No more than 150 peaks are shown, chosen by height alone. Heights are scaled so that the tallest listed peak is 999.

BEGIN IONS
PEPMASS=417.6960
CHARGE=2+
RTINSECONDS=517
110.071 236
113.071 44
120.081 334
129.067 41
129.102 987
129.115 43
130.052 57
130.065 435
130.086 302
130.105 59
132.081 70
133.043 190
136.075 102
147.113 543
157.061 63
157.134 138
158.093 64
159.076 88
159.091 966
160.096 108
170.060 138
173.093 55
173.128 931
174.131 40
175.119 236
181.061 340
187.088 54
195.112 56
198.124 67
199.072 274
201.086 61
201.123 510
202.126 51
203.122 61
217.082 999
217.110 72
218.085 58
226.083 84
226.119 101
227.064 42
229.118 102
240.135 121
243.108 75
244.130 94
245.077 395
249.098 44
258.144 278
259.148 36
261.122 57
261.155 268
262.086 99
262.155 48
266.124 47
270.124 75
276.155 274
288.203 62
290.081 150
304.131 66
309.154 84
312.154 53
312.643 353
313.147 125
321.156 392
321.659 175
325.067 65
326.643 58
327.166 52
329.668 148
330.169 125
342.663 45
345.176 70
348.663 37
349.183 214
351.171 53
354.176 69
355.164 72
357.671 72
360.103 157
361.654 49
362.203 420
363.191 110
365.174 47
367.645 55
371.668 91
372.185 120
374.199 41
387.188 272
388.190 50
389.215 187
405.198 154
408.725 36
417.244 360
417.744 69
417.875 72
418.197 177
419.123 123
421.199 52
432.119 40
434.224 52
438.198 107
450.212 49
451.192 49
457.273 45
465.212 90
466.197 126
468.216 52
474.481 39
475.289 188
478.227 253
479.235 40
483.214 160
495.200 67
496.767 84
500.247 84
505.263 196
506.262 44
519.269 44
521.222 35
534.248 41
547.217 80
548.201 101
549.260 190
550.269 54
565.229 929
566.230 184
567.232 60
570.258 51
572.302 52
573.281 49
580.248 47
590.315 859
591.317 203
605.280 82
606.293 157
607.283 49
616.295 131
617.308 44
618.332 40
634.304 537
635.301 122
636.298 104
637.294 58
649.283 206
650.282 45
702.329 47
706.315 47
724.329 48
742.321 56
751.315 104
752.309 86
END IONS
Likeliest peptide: DEDLTNK
ID confidence: 0.95
Monoisotopic mass: 833.3767 Da
Intensity explained: 25%
Bond coverage: 5 of 6
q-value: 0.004
Protein match: Inhibitor of nuclear factor kappa-B kinase-interacting protein (Ikbip, Q9DBZ1)
Position in protein: 249-255
Taxon: Mus musculus
Assigned peaks: 129.102 (y1-H2O), 130.086 (y1-NH3), 147.113 (y1), 217.082 (a2), 218.085 (a2 iso1), 227.064 (b2-H2O), 244.130 (y2-NH3), 245.077 (b2), 261.155 (y2), 345.176 (y3-NH3), 360.103 (b3), 362.203 (y3), 457.273 (y4-H2O), 475.289 (y4), 572.302 (y5-H2O), 590.315 (y5), 591.317 (y5 iso1), 702.329 (y6-NH3)
Looks chimeric with: SLEAASEK/2 at m/z 417.71, with 201.123 (b2), 276.155 (y2), 330.169 (b3), 434.224 (y4), 505.263 (y5), 634.304 (y6)

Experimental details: Material from Mus musculus was analysed. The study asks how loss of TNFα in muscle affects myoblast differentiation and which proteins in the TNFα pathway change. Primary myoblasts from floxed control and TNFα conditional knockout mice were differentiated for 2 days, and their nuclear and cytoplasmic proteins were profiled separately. Recorded for this sample: material: primary myoblasts; genotype: floxed control (Tnf flox); time: 2 days differentiation; extract: cytoplasmic protein fraction. The proteins had been digested by trypsin. Acquisition: HCD on Orbitrap Exploris 480.